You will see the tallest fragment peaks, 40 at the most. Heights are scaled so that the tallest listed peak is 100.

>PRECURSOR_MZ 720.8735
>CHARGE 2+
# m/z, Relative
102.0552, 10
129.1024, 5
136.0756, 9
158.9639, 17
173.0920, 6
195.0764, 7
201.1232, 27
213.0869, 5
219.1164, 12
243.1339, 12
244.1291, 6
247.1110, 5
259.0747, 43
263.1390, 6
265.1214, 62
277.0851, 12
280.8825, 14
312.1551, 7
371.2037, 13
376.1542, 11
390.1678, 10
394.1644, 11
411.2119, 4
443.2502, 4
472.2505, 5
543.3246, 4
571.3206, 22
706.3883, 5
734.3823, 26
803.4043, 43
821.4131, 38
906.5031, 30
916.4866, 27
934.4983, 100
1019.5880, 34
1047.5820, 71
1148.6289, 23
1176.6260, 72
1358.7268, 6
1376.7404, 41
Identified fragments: 265.1214 y2; 394.1644 y3; 371.2037 b3; 472.2505 b4; 571.3206 b5; 734.3823 b6; 821.4131 b7; 411.2119 b7++; 934.4983 b8; 1047.5820 b9; 1176.6260 b10; 201.1232 y2-CH4SO; 247.1110 y2-H2O; 376.1542 y3-H2O; 443.2502 y4-CH4SO; 803.4043 b7-H2O; 916.4866 b8-H2O; 543.3246 a5; 706.3883 a6; 906.5031 a8; 1019.5880 a9; 1148.6289 a10; 243.1339 internal LE; 259.0747 internal EM[Oxidation]-H2O; 263.1390 internal VY; 277.0851 internal EM[Oxidation]; 390.1678 internal LEM[Oxidation]; 102.0552 immonium E; 136.0756 immonium Y
Call: RVDTVYSLLEM[Oxidation]V
Estimated confidence: 0.99
Alternatives: none close
Calculated mass: 1439.7330 Da | Cleavages seen: 8 of 11 | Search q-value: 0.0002 | Protein: Uncharacterized protein (NCAV_0607, A0A2K5AQ86) | Position in protein: 296-307 | Taxon: Candidatus Nitrosocaldus | Order taken from the database: R1-D3, M11-V12

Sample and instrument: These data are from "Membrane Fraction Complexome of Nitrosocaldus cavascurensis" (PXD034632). The sample material stems from Candidatus Nitrosocaldus cavascurensis. The sample: material: cell membrane fraction; medium: freshwater medium with 1 mM ammonium chloride and 1 mM pyruvate; setting: bioreactor batch culture at 68 °C, pH 7.0; extract: n-dodecyl-beta-D-maltoside solubilized membrane proteins, blue-native PAGE gel bands. Digested with trypsin. The instrument in this experiment was Q Exactive HF. Peaks come from MaxQuant's processed lists, in which most multiply charged fragments are given as 1+.